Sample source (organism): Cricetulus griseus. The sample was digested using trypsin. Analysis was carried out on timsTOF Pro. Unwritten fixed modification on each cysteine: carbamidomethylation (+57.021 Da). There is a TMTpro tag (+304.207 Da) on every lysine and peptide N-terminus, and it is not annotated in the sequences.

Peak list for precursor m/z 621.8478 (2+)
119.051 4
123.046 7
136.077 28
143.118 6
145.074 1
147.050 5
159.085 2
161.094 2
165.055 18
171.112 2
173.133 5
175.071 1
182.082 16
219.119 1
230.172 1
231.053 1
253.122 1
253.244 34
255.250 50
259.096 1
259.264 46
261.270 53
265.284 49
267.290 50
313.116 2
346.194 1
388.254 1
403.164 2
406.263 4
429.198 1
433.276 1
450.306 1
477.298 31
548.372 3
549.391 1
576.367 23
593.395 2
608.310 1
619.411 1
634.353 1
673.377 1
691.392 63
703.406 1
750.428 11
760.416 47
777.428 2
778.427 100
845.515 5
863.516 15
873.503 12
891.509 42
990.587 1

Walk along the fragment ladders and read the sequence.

In neutral form, the 2+ precursor at m/z 621.8478 has a mass of 1241.681 Da.

b series read N-terminus first; origin at a proton (1.007):
b1 406.263: +405.256 = T with the terminal +304.21
b2 477.298: +71.035 = A
b3 576.367: +99.069 = V
b4 691.392: +115.025 = D
b5 778.427: +87.035 = S
b6 891.509: +113.082 = L/I
b7 990.587: +99.078 = V
What remains between the final b ion and the whole peptide (MH+, less water)? 234.09 = perhaps A + Y, or F + S (order unknown)

The steps fix TAVDSLV(234.09 Da), where a mass stands for residues that they leave open. Any L could be I.

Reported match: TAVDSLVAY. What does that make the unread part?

Gap 234.09 -> AY (234.100)
Its calculated mass is 1241.683 Da, and the precursor gives 1241.681.

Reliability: confident
Interpreted peaks:
mz,ion
778.427,b5
691.392,b4
760.416,b5-H2O
891.509,b6
477.298,b2
136.077,imm. Y
576.367,b3
182.082,y1
863.516,a6
873.503,b6-H2O
750.428,a5
143.118,int(AV-CO)
406.263,b1
548.372,a3
171.112,int(AV)
990.587,b7
253.122,y2
673.377,b4-H2O